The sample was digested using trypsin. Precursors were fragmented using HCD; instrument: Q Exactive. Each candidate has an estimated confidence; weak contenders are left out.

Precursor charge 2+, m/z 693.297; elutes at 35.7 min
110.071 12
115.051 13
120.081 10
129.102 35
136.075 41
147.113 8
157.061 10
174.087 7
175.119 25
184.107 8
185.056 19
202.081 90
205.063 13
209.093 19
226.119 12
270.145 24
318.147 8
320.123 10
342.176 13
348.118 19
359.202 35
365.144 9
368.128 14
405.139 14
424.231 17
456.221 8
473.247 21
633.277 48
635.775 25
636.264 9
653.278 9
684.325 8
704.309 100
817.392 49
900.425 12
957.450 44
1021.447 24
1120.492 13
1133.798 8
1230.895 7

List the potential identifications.
- SNYGM(ox)IAC(cam)NPSR (prob. 0.99)

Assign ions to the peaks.
136.075 -> imm. Y; 174.087 -> a2; 175.119 -> y1; 185.056 -> b2-NH3; 202.081 -> b2; 205.063 -> int. GM(ox); 318.147 -> int. GM(ox)I; 342.176 -> y3-NH3; 348.118 -> b3-NH3; 359.202 -> y3; 365.144 -> b3; 368.128 -> int. YGM(ox); 405.139 -> b4-NH3; 456.221 -> y4-NH3; 473.247 -> y4; 633.277 -> y5; 704.309 -> y6; 817.392 -> y7; 957.450 -> y9-CH4SO; 1021.447 -> y9

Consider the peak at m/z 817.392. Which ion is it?
It is y7 at m/z 817.392: the last 7 residues (IACNPSR), charge 1+.

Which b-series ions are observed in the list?
b2 and b3.

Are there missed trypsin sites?
None were missed.